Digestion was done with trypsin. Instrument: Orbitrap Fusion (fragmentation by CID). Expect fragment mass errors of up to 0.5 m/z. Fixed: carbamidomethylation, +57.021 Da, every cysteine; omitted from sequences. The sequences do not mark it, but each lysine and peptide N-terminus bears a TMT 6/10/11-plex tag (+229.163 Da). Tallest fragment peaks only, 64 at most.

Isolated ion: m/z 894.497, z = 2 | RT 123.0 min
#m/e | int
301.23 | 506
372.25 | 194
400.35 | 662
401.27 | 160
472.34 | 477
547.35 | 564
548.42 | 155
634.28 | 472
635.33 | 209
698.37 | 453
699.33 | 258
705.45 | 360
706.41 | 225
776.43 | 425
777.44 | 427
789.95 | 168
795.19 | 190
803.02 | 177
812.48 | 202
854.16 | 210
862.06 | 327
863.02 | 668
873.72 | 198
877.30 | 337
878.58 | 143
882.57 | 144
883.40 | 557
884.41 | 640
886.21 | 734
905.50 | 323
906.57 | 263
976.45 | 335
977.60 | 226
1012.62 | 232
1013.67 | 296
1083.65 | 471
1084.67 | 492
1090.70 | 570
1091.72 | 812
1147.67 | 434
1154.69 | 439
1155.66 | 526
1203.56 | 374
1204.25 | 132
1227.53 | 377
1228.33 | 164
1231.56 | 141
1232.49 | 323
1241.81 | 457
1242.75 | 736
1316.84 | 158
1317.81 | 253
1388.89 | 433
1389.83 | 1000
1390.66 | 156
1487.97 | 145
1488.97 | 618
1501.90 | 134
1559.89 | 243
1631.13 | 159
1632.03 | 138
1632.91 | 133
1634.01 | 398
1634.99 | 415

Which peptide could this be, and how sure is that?
AVFSAAEANPEALLR, probability 0.99

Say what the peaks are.
b1: 301.23
a2: 372.25
b2: 400.35
y4: 472.34
b3: 547.35
b3+i: 548.42
b4: 634.28
b4+i: 635.33
y6: 698.37
y6+i: 699.33
b5: 705.45
b6: 776.43
y7: 812.48
y8: 883.40
b7: 905.50
b8: 976.45
b8+i: 977.60
y9: 1012.62
y10: 1083.65
b9: 1090.70
y11: 1154.69
y12: 1241.81
b11: 1316.84
y13: 1388.89
y14: 1487.97